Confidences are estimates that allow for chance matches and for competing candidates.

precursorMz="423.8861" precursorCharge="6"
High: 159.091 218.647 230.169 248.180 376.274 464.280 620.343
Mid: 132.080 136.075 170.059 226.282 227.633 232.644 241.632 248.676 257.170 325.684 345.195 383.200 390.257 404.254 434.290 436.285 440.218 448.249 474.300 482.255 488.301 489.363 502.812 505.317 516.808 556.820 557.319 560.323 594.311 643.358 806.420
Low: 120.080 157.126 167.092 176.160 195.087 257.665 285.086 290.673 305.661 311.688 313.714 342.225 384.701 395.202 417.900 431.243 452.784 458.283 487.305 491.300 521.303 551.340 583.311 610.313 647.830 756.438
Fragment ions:
* 376.274 = y1+
* 489.363 = y2+
* 313.714 = y3++
* 342.225 = y4++
* 583.311 = y8++
* 647.830 = y9++
* 345.195 = b1+
* 482.255 = b2+
* 241.632 = b2++
* 610.313 = b4+
* 305.661 = b4++
* 440.218 = b6-H2O++
* 159.091 = W immonium
* 230.169 = cleaved tag
Candidates, best first:
1. (tmt)-DHAGWTPLHEAC(cam)NHGHLK(tmt): almost certain, 99%
Modifications: a TMT 6/10/11-plex tag on the N-terminus, carbamidomethylation on C12 and a TMT 6/10/11-plex tag on K18 | Intensity explained: 32% | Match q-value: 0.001 | Measured neutral mass: 2537.273 Da | Order not shown by the fragments: A3-G4, W5-H9, A11-H14

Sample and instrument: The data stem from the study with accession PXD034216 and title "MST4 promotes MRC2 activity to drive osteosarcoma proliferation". The biological material was derived from Homo sapiens. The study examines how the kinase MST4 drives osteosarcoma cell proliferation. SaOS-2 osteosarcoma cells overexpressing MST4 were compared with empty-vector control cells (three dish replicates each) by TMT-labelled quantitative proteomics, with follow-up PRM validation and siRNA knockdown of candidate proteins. Recorded for this sample: strain: SaOS-2; material: osteosarcoma cells; tmt mix: MST4 overexpression and empty vector control, three replicates each. Digestion: trypsin. MS2 spectra: HCD, acquired on Orbitrap Fusion.